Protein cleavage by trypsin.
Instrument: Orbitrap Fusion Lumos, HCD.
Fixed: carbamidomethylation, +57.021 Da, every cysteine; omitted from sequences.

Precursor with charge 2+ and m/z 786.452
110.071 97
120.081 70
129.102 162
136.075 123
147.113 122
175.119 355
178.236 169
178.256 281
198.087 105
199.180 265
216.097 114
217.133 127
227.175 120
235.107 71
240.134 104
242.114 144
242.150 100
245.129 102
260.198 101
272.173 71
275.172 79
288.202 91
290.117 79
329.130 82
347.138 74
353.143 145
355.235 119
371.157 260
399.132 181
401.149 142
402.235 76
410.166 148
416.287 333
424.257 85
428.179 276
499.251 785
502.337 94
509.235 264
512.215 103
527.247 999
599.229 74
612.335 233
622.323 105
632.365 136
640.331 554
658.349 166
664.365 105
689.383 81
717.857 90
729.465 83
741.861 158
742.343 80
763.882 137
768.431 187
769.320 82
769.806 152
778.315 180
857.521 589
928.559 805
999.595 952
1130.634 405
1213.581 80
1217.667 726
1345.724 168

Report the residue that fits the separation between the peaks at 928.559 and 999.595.
A gap of 71.036 fits alanine (A), residue mass 71.037.

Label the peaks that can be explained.
* 999.595 = y10
* 928.559 = y9
* 1217.667 = y12
* 857.521 = y8
* 1130.634 = y11
* 175.119 = y1
* 199.180 = a2
* 1345.724 = y13
* 227.175 = b2
* 355.235 = b3
* 664.365 = y13-H2O(2+)
* 502.337 = y4
* 288.202 = y2
* 424.257 = b4-H2O
* 729.465 = y6
* 329.130 = int. QSM-H2O
* 290.117 = int. SMA
* 347.138 = int. QSM

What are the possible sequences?
1. LLQSMAAAGQVTLLR | 0.99

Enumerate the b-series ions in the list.
b2 and b3.